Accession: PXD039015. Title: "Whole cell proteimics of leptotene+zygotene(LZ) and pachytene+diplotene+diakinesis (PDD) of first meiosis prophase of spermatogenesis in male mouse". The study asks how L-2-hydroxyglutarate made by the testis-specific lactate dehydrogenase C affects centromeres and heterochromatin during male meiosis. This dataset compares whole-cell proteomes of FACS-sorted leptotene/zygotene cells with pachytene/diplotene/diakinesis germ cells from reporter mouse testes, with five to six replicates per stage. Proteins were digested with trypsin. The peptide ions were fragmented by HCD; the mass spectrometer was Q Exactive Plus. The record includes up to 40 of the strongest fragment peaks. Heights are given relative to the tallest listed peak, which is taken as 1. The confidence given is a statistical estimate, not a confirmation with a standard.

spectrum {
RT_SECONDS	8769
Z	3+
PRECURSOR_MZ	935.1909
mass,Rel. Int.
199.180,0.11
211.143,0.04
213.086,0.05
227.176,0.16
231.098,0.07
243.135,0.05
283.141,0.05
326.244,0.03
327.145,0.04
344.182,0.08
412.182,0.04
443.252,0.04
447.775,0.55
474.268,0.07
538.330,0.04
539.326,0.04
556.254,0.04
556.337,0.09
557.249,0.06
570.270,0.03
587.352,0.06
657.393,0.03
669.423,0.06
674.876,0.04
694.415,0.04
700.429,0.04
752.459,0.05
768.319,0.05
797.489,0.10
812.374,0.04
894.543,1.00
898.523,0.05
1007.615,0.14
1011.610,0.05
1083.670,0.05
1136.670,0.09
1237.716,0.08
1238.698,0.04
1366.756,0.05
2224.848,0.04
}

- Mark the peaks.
  a2 at 199.180 | internal-LP at 211.143 | internal-TE-H2O at 213.086 | b2 at 227.176 | internal-TE at 231.098 | internal-EL at 243.135 | internal-PGQ at 283.141 | b3 at 326.244 | internal-TEL at 344.182 | internal-PGQE at 412.182 | internal-LVTE at 443.252 | y8++ at 447.775 | y4 at 474.268 | b5-H2O at 538.330 | b5 at 556.337 | y5 at 587.352 | b6 at 669.423 | y12-H2O++ at 674.876 | y6 at 700.429 | b7-H2O at 752.459 | y7 at 797.489 | y8 at 894.543 | b8 at 898.523 | b9 at 1011.610 | y10 at 1136.670 | y11 at 1237.716 | y12 at 1366.756

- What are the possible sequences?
  1. LLVTELTQLSGPGQETELPPLLGLER 99%

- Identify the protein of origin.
  HAUS augmin-like complex subunit 4 (Haus4, Q8BFT2), residues 119 to 144.